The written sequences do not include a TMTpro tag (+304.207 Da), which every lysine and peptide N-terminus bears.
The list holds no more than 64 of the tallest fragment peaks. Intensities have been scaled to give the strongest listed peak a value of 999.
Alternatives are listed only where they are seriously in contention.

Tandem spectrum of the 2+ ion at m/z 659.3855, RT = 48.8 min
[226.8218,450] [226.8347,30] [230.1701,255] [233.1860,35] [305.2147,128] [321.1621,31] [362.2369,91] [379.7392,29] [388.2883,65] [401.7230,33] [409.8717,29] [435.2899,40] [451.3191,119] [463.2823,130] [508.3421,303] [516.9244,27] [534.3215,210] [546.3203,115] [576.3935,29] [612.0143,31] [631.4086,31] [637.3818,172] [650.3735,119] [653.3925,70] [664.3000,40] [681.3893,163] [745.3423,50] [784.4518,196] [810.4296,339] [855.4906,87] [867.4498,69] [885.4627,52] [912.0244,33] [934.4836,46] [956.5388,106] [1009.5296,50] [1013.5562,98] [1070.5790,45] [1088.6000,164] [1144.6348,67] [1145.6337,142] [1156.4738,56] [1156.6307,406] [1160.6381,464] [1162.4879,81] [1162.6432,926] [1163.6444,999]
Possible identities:
* GTAFEGK, very strong
Formula: C47[13C]14H98N10[15N]4O17 | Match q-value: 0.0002 | Measured neutral mass: 1316.756 Da | Stretches of unproven order: none
Annotated peaks: tag ion = 305.21 | b1 = 362.24 | a2 = 435.29 | y1 = 451.32 | b2 = 463.28 | y2 = 508.34 | b3 = 534.32 | y3 = 637.38 | parent-H2O++ = 650.37 | a4 = 653.39 | b4 = 681.39 | y4 = 784.45 | b5 = 810.43 | y5 = 855.49 | b6 = 867.45 | y6 = 956.54

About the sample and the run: Digested with trypsin. Note that the instrument was Orbitrap Fusion Lumos.